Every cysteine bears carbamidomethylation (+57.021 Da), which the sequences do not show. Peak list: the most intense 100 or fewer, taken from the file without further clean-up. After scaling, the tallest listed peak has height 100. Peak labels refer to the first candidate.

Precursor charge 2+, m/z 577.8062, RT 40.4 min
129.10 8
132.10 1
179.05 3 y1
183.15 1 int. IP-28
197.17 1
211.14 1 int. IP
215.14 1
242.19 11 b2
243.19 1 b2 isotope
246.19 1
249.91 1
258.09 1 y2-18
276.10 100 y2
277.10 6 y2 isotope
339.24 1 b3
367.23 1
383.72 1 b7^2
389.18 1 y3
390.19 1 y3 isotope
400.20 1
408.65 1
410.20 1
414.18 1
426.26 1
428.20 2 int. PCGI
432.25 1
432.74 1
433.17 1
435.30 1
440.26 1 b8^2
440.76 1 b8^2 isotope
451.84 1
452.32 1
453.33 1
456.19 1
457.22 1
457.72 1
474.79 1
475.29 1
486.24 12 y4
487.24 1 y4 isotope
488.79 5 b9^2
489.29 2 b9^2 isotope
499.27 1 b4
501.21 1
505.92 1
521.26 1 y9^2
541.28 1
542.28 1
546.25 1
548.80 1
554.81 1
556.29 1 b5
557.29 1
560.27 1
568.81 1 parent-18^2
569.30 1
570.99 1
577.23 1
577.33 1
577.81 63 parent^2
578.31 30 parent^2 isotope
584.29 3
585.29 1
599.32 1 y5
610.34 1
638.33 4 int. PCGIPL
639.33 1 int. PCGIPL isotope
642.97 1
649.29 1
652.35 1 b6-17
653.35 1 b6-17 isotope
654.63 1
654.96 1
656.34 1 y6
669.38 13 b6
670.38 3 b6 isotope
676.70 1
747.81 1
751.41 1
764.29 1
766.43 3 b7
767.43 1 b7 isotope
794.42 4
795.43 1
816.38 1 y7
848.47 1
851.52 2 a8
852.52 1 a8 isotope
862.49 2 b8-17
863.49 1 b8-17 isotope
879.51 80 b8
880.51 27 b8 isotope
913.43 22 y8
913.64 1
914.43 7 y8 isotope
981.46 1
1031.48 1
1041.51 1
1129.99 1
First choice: IKPCGIPLPC
Conf.: 99%
Elemental formula: C51H87N13O13S2
Calculated monoisotopic mass: 1153.5988 Da
Mass error: -0.8 ppm
Backbone bonds with an ion: 9 of 9
Measured neutral mass: 1153.598 Da
Order not fixed by the main ion series: none

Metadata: Experimental condition: run type: standard. Fragmentation was done with HCD. The sample consists of synthetic peptides.